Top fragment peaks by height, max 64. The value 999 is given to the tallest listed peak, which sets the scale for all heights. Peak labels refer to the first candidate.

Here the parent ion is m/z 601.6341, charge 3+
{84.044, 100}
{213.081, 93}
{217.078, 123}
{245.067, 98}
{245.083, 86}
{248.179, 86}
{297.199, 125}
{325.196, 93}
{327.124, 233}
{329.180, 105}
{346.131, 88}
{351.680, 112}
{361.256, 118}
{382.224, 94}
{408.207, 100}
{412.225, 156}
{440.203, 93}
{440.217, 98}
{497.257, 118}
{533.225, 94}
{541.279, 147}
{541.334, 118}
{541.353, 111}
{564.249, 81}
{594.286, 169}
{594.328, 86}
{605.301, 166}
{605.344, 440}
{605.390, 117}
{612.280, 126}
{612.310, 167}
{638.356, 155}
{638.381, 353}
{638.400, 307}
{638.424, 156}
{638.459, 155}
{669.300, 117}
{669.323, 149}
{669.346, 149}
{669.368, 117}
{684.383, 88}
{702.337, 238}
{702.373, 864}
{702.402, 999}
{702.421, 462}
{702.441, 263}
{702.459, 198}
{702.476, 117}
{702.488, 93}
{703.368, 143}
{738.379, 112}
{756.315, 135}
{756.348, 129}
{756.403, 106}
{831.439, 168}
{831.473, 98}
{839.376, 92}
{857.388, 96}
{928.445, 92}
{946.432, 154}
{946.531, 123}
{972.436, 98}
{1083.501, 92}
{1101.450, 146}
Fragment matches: imm E-H2O = 84.044, b2 = 213.081, b4 = 327.124, int. GGIT = 329.180, int. TDE = 346.131, y3 = 361.256, a5 = 412.225, b5 = 440.217, b6 = 541.279, y5-CH4SO = 541.334, b7-H2O = 594.286, y5 = 605.344, b7 = 612.310, y6-CH4SO = 638.381, b8 = 669.323, y6-H2O = 684.383, y6 = 702.373, b9 = 756.348, y7 = 831.439, b10-H2O = 839.376, b10 = 857.388, y8-H2O = 928.445, y8 = 946.432, b11 = 972.436, b12-H2O = 1083.501, b12 = 1101.450
Proposed sequence: DPGGITAGSTDEPPM(ox)LTK (confident, 98%)
Molecular formula: C75H123N19O30S
Calculated monoisotopic mass: 1801.8404 Da
Mass error: +22.2 ppm
Bonds covered: 12 of 17
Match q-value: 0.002
Measured neutral mass: 1801.880 Da
Residues whose order the peaks leave open: D1-P2, P14-M15, L16-K18

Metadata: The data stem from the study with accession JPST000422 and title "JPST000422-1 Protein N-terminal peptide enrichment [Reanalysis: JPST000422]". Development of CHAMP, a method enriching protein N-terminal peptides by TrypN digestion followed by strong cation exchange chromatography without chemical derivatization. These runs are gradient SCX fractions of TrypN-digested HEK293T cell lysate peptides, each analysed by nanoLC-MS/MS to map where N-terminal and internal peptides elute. Recorded for this sample: run type: fraction series; organism: Homo sapiens; strain: HEK293T; material: cells; extract: TrypN digest, SCX salt gradient fractionation; fraction: SCX fraction 15. Digestion was done with trypsin. The instrument used was Orbitrap Fusion Lumos.